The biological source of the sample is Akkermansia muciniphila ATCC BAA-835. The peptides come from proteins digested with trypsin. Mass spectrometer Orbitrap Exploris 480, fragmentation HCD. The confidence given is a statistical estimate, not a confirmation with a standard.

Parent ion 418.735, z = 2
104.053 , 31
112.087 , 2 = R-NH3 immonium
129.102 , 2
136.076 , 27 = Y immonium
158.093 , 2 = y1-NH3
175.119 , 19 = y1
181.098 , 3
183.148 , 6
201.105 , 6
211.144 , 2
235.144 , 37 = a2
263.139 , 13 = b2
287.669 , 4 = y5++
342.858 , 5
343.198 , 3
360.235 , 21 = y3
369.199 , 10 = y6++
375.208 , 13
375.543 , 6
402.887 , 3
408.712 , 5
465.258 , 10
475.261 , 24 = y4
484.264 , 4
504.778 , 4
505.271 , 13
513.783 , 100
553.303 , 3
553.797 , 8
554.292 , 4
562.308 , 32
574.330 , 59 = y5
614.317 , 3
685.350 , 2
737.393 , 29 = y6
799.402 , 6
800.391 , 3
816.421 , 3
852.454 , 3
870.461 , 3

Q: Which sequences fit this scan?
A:
1) VYVDGKR: 0.99

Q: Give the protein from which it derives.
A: Beta-galactosidase (Amuc_1686, B2UM60), residues 436 to 442.

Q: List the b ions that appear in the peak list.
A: b2.

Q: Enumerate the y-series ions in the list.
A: y1, y3, y4, y5 and y6.